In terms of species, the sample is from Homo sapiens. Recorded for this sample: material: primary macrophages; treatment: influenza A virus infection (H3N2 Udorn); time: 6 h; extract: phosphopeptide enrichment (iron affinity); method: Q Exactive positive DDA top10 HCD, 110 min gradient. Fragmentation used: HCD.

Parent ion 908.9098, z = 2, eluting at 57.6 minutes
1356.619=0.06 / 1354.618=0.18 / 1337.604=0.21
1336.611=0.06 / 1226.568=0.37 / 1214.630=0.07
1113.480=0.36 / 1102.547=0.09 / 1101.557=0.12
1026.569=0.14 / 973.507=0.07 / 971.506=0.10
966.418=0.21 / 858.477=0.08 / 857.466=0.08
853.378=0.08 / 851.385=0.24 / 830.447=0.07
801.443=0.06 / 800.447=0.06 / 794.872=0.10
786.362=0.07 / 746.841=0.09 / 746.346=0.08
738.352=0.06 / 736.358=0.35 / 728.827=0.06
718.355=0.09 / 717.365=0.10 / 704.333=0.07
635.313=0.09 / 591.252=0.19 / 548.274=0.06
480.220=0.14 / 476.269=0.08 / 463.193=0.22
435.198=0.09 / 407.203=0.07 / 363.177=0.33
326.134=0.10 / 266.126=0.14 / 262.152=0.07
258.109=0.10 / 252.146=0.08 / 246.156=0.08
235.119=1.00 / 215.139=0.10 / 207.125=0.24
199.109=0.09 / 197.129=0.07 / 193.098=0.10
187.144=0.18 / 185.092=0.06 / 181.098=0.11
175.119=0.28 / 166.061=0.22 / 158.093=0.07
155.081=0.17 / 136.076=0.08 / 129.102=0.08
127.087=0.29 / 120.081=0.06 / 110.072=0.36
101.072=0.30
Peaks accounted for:
101.072: immonium Q
110.072: immonium H
120.081: immonium F
158.093: y1-NH3
175.119: y1
207.125: internal-PH-CO
235.119: internal-PH
262.152: y2
266.126: internal-HQ
326.134: b3
363.177: internal-PHQ
435.198: a4
463.193: b4
548.274: y5
591.252: b5
635.313: y6
704.333: b6
718.355: y7-H2O
736.358: y7
738.352: internal-PHQLFD
746.346: y13 2+
786.362: y14-NH3 2+
794.872: y14 2+
851.385: y8
966.418: b8
1113.480: y10
1226.568: y11
1336.611: y12-H2O
1337.604: y12-NH3
1354.618: y12
Ranked matches:
1. (+42.01)-ADPHQLFDDTSSAQSR (firm)
Molecular formula: C75H113N23O30 | Calculated mass: 1815.8024 Da | Share of listed intensity explained: 64% | From protein: Protein YIF1B (YIF1B, Q5BJH7) | Protein's organism: Homo sapiens | Neutral mass: 1815.805 Da